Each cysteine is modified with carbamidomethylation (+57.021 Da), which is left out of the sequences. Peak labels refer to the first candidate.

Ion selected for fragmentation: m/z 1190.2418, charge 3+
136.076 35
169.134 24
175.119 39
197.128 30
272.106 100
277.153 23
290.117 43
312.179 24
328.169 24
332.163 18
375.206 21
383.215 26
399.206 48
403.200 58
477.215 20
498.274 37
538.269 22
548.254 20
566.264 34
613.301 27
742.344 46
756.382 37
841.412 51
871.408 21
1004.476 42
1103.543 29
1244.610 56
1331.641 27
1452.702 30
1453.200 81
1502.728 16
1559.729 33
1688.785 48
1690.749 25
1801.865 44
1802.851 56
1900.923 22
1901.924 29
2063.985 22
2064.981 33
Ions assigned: 175.119 y1 | 312.179 y2 | 383.215 y3 | 756.382 y6 | 871.408 y7 | 1244.610 y10 | 1331.641 y11 | 1559.729 y13 | 1688.785 y14 | 1801.865 y15 | 1900.923 y16 | 2063.985 y17 | 1452.702 y25^2 | 290.117 b3 | 403.200 b4 | 566.264 b5 | 272.106 b3-H2O | 548.254 b5-H2O | 375.206 a4 | 538.269 a5 | 169.134 int(VP-CO) | 197.128 int(VP) | 277.153 int(LY) | 328.169 int(PVM) | 332.163 int(SML) | 399.206 int(PVMA) | 498.274 int(PVMAV) | 613.301 int(PVMAVD) | 136.076 immonium Y | 1453.200 y25^2 M+1 | 1901.924 y16 M+1 | 2064.981 y17 M+1
Top candidate: ASMLYVPVMAVDEVYVIENNSPLYDEMLAHR, confident
Chemical formula: C159H246N38O49S3
Calculated mass: 3567.7088 Da
Precursor mass error: -1.5 ppm
Share of listed intensity explained: 80%
Backbone bonds with an ion: 16 of 30
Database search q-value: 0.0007
Measured neutral mass: 3567.704 Da
Order not shown by the fragments: A1-M3, P7-V14, P22-Y24, E26-L28

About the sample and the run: Sample conditions: organism: Metallosphaera javensis and Candidatus Micrarchaeota ARM-1; material: whole cells; treatment: co-culture with symbiont ARM-1. Peptides were generated by digestion with trypsin. Tandem mass spectra were obtained on Orbitrap Exploris 480 by means of HCD fragmentation.